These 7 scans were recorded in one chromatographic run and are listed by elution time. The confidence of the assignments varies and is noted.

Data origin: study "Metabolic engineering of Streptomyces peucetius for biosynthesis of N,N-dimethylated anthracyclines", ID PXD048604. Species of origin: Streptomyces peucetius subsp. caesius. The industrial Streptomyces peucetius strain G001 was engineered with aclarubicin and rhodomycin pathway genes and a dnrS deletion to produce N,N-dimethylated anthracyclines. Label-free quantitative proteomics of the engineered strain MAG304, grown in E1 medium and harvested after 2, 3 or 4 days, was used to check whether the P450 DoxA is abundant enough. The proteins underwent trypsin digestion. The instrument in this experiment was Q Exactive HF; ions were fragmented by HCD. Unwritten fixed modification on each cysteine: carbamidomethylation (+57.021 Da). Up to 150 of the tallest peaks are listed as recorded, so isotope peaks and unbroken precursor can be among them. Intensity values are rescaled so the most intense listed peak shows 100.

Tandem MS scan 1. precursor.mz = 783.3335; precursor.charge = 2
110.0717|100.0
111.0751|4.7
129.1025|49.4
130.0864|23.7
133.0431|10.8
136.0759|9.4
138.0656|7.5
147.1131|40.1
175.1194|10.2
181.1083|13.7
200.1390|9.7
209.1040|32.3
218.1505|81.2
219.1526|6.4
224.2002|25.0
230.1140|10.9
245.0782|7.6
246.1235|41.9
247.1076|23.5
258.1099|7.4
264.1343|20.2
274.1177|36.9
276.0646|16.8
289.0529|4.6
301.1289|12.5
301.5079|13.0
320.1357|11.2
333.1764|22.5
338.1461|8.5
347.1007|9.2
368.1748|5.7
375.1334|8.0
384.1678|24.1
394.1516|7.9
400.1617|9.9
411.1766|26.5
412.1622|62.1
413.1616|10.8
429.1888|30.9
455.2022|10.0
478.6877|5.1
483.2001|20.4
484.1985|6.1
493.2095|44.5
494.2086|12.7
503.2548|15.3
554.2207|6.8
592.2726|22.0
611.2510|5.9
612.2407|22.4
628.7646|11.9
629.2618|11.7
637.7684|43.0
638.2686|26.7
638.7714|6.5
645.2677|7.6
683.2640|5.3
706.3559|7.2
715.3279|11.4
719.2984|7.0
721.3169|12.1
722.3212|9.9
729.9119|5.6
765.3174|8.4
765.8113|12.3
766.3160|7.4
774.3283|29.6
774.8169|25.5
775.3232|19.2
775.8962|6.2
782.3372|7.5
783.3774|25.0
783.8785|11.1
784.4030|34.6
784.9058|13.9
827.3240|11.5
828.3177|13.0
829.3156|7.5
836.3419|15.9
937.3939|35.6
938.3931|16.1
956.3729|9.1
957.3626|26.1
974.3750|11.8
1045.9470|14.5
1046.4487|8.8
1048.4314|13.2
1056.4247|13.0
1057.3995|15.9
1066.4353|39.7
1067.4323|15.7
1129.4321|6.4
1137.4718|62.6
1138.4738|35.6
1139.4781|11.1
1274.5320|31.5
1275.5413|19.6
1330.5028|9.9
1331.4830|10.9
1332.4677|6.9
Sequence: unidentified

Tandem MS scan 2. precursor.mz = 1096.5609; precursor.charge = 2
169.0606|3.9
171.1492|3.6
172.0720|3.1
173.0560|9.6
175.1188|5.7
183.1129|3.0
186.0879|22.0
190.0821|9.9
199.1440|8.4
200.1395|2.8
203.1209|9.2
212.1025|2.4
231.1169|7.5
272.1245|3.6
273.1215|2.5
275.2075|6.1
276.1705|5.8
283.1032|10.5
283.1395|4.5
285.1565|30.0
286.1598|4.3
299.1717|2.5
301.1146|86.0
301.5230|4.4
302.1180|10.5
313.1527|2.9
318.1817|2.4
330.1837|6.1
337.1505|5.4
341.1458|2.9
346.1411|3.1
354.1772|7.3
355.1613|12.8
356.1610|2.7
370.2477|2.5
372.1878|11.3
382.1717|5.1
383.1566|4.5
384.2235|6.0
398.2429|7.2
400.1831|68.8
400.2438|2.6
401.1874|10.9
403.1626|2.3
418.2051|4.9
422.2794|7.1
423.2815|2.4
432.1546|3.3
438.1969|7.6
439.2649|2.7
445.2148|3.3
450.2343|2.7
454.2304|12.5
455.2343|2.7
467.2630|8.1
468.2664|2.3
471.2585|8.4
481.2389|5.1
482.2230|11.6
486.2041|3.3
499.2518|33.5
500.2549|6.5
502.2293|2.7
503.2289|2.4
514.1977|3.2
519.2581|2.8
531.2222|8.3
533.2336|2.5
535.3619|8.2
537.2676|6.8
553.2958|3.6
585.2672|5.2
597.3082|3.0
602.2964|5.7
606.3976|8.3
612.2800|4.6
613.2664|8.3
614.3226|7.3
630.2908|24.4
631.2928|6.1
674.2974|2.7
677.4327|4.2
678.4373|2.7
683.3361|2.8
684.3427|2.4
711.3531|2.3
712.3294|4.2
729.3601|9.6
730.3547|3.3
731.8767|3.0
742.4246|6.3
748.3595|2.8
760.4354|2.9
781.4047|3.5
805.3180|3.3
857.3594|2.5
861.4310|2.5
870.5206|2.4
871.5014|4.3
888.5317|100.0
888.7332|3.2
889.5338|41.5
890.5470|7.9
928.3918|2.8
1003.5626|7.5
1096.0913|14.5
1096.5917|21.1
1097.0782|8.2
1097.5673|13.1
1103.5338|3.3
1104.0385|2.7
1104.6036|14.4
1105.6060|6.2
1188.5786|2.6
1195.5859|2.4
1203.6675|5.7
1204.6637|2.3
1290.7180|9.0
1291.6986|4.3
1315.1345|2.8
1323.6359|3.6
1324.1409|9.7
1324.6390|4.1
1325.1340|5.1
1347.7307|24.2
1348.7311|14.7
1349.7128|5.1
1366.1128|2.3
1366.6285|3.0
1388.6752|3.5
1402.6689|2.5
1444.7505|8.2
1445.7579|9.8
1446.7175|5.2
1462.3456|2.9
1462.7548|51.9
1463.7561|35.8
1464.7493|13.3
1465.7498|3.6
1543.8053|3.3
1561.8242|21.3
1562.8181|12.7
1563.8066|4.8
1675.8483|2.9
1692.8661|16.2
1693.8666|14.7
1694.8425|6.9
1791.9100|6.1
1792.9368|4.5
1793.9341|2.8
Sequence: unassigned

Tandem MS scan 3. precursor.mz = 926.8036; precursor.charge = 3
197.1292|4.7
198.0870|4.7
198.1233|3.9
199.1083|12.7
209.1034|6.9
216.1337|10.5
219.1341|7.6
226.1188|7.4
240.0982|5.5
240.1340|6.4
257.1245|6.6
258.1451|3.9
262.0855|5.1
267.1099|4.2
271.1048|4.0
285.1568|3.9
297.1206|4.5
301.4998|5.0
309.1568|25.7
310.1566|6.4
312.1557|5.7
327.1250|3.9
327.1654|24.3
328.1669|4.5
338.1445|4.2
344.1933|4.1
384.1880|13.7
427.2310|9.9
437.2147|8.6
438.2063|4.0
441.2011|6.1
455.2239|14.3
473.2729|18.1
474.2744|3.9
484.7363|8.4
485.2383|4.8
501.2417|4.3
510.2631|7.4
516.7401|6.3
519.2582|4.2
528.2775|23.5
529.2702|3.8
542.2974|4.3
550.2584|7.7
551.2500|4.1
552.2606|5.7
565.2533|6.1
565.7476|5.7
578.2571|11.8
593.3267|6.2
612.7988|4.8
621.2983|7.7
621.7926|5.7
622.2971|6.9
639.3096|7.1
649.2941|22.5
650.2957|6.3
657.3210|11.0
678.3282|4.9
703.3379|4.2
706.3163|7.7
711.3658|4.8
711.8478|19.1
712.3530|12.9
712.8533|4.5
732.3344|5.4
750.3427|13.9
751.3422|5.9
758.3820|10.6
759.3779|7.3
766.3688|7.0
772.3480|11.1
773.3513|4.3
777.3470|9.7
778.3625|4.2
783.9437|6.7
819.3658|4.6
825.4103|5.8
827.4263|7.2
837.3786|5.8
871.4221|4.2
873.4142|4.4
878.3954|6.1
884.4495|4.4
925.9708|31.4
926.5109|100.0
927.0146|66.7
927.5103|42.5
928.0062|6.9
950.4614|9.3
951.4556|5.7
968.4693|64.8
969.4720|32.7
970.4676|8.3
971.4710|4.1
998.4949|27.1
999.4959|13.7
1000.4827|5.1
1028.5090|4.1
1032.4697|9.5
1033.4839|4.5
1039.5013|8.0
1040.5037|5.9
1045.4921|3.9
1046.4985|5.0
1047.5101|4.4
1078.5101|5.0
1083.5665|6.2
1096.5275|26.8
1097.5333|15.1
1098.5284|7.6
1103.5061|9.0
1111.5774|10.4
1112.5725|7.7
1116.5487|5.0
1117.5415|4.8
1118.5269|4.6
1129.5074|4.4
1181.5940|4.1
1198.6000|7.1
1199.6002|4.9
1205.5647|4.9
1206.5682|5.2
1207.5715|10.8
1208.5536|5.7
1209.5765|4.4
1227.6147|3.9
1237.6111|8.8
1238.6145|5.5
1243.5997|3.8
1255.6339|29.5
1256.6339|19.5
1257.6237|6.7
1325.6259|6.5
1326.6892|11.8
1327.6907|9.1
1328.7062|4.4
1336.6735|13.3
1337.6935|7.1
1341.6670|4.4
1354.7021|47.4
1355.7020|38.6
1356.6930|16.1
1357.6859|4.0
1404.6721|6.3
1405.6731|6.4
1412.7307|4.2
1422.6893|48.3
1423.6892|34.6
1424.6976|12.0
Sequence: not identified

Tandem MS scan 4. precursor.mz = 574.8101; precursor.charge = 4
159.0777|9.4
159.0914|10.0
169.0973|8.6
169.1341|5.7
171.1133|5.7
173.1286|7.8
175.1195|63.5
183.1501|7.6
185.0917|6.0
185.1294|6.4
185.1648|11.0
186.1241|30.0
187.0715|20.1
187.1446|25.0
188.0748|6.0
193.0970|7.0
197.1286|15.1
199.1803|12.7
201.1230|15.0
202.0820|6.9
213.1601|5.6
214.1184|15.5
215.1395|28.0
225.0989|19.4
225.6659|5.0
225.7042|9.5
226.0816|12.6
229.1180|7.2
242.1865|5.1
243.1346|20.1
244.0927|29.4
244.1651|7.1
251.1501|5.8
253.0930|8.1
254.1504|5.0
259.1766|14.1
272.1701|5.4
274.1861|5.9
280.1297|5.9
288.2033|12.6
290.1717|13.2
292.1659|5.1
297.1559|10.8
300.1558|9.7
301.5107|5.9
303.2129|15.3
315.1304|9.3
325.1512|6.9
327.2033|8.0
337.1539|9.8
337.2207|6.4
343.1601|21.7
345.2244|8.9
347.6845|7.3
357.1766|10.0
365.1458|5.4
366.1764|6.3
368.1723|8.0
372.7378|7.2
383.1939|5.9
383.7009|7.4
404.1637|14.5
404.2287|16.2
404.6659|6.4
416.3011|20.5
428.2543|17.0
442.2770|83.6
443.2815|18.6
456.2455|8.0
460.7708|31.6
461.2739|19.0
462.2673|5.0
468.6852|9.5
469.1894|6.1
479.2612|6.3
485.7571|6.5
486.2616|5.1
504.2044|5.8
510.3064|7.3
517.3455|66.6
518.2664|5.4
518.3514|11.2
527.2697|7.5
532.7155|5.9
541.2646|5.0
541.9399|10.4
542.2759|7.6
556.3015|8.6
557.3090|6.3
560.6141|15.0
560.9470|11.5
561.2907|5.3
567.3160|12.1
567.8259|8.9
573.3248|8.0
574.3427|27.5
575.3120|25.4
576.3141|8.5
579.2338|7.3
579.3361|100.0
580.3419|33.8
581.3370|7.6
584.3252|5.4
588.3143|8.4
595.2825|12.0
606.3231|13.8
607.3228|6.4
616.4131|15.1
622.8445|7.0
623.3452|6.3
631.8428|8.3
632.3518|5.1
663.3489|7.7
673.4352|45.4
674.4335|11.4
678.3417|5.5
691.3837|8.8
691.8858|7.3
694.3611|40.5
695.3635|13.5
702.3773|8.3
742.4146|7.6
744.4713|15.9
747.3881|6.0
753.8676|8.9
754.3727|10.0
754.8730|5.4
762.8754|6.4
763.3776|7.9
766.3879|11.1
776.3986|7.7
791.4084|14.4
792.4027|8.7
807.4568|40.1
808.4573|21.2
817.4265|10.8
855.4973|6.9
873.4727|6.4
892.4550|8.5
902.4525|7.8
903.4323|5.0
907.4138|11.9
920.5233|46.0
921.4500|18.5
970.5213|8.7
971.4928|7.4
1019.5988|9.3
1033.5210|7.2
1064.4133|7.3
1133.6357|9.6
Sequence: no confident match

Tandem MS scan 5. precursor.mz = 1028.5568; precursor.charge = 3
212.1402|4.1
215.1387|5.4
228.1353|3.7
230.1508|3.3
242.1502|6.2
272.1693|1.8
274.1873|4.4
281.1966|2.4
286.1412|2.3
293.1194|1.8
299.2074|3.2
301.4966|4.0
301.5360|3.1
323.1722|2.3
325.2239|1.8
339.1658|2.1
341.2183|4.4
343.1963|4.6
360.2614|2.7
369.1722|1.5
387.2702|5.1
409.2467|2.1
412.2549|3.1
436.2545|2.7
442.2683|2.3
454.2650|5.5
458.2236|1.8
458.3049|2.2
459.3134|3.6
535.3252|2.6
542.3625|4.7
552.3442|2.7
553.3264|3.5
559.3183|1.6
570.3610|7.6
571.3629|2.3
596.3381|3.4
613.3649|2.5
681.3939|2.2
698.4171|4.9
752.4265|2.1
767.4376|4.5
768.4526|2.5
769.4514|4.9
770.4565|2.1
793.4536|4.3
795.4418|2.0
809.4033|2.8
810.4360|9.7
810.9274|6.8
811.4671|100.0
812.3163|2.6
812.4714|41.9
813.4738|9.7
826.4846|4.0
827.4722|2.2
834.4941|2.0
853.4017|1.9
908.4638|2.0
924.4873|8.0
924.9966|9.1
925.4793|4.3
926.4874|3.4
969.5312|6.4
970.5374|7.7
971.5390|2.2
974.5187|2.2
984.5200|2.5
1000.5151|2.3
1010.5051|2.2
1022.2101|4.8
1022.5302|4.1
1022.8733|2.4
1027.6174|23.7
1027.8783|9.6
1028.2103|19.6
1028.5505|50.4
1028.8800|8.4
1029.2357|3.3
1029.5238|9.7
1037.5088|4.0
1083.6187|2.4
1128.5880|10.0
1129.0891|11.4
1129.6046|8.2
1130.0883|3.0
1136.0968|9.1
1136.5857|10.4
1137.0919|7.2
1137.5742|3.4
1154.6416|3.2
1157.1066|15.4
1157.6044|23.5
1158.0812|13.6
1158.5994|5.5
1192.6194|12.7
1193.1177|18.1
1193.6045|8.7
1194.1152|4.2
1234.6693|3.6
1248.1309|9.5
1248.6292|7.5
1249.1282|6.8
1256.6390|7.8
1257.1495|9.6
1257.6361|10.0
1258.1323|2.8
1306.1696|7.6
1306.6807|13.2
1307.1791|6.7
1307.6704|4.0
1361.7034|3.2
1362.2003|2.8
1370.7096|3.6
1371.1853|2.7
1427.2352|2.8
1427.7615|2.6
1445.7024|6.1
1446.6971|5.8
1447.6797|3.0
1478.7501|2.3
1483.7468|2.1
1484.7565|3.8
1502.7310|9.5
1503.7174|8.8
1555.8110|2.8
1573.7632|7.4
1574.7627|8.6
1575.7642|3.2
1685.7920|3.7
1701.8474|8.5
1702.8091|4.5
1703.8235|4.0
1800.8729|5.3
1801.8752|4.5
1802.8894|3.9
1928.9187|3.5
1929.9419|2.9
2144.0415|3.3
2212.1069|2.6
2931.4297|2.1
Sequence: unknown

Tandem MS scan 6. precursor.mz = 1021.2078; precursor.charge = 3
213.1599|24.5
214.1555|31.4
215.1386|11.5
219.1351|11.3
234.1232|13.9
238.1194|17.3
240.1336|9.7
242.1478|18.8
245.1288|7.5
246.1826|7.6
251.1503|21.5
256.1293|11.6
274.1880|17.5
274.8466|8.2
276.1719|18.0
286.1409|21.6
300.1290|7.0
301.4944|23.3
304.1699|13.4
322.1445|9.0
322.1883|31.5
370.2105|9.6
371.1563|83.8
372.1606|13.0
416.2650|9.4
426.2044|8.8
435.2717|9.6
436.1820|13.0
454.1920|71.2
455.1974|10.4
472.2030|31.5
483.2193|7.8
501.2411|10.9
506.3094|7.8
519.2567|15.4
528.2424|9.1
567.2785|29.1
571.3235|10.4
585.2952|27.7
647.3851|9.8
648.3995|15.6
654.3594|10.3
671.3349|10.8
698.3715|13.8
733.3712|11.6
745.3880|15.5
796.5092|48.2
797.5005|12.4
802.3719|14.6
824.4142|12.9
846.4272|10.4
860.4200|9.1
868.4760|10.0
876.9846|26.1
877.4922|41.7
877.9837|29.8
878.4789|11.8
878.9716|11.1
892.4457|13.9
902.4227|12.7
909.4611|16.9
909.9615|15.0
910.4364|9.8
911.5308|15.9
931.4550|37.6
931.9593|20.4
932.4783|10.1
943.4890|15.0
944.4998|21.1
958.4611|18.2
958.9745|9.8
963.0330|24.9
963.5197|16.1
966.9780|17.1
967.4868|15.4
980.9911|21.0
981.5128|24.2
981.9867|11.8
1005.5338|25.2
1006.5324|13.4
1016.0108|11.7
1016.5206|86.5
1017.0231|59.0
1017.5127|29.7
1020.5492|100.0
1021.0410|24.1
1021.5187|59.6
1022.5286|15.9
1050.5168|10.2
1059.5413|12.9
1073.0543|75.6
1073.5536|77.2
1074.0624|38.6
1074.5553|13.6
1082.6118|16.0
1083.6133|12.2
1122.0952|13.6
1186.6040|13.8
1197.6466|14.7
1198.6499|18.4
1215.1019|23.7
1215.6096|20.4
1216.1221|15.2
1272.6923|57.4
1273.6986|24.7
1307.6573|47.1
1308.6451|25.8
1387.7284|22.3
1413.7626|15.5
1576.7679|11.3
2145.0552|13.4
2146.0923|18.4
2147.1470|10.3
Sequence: not identified

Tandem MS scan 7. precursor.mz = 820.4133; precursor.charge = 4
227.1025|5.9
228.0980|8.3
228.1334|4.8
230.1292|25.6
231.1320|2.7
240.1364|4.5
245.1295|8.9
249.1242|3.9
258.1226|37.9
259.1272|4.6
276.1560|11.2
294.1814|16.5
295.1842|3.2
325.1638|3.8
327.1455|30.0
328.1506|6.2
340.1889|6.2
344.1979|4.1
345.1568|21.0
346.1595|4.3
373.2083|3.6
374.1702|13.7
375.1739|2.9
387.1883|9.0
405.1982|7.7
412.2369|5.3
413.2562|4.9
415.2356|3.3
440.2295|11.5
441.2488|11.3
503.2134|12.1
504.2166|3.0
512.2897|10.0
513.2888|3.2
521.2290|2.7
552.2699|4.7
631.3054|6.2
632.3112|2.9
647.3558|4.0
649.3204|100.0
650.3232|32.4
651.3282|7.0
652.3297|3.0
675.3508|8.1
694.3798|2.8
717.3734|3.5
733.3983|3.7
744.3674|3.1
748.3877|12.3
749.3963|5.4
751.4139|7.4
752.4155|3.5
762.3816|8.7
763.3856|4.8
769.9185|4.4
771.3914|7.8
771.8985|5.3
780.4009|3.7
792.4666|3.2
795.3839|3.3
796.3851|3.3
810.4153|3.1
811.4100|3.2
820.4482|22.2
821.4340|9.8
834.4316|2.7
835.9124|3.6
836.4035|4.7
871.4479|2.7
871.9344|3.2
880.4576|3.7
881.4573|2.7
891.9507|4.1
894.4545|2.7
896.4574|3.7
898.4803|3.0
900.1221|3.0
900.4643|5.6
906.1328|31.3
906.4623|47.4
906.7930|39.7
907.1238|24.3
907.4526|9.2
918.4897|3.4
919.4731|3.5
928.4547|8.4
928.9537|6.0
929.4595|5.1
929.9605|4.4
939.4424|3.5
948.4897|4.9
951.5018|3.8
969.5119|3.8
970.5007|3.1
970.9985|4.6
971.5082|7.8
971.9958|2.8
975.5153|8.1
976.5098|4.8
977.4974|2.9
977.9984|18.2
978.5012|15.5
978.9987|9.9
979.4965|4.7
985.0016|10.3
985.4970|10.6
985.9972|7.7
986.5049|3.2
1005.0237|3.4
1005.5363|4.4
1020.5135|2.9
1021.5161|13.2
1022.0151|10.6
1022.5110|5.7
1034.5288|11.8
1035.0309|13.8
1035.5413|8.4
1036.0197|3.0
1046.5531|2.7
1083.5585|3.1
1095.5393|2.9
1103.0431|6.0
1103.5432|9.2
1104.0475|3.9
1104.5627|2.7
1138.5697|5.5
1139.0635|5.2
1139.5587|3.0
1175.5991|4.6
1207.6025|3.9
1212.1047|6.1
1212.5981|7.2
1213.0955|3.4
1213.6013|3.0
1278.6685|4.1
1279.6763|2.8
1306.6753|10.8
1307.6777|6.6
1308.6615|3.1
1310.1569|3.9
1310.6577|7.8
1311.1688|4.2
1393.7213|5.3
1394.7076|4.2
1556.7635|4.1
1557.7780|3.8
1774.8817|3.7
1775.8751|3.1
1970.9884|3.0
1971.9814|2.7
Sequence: unassigned